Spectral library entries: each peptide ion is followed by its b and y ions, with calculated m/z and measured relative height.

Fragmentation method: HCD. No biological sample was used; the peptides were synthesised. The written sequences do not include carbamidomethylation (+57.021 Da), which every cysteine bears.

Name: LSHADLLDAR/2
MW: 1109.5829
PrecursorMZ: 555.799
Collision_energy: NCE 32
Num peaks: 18
175.119 6 y1
201.123 3 b2
246.156 100 y2
338.182 20 b3
361.183 5 y3
409.219 8 b4
455.741 86 y8++
474.267 8 y4
499.257 36 y9++
524.246 10 b5
587.351 23 y5
637.330 7 b6
702.378 44 y6
750.414 3 b7
773.415 80 y7
865.441 10 b8
910.474 11 y8
997.506 4 y9

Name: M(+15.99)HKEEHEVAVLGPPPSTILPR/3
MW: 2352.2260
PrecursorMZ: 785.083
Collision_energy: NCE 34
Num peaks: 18
175.119 13 y1
272.172 12 y2
385.256 4 y3
392.240 13 y7++
440.766 52 y8++
498.340 3 y4
518.729 2 b8++
554.248 1 b9++
599.388 2 y5
603.782 2 b10++
686.420 9 y6
688.835 2 b12++
737.361 3 b13++
783.472 36 y7
785.888 5 b14++
880.525 100 y8
984.996 3 b18++
1473.715 8 b13

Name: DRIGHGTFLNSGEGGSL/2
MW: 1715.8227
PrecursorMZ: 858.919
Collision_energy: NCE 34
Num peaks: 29
110.071 28 Imm-H
132.102 46 y1
219.134 81 y2
272.135 46 b2
276.155 10 y3
333.177 14 y4
385.219 33 b3
442.241 29 b4
442.722 93 b8++
499.264 46 b9++
519.241 13 y6
556.286 80 b10++
579.300 100 b5
599.802 31 b11++
606.273 16 y7
628.313 38 b12++
636.321 34 b6
692.834 41 b13++
721.345 30 b14++
737.369 56 b7
749.855 27 b15++
793.371 14 b16++
884.437 82 b8
980.468 10 y10
997.521 75 b9
1111.564 61 b10
1198.596 14 b11
1255.618 22 b12
1384.660 15 b13

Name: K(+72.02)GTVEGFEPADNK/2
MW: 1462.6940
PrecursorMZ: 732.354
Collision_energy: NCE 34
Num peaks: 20
147.113 12 y1
258.145 34 b2
261.156 43 y2
359.193 51 b3
376.183 14 y3
447.220 5 y4
458.261 4 b4
544.273 100 y5
553.262 1 y10++
587.304 3 b5
644.325 1 b6
673.315 10 y6
791.393 1 b7
820.384 6 y7
877.405 36 y8
920.436 2 b8
1006.448 34 y9
1105.516 14 y10
1206.564 8 y11
1263.585 9 y12

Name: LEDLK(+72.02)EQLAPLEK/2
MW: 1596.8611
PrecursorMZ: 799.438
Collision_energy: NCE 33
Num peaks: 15
147.113 19 y1
243.134 21 b2
276.155 19 y2
358.161 50 b3
389.239 7 y3
471.245 7 b4
486.292 100 y4
557.329 32 y5
670.413 9 y6
798.472 14 y7
927.515 26 y8
1041.546 4 b8
1127.631 17 y9
1240.715 4 y10
1355.742 10 y11

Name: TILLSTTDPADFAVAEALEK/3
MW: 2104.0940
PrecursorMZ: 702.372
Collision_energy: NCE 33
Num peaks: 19
147.113 19 y1
215.139 94 b2
276.155 23 y2
328.223 61 b3
389.239 14 y3
441.307 18 b4
460.277 30 y4
528.339 8 b5
589.319 29 y5
630.827 11 y12++
660.356 100 y6
759.425 75 y7
830.462 50 y8
845.461 19 b8
977.530 26 y9
1092.557 35 y10
1128.578 15 b11
1163.594 10 y11
1260.647 26 y12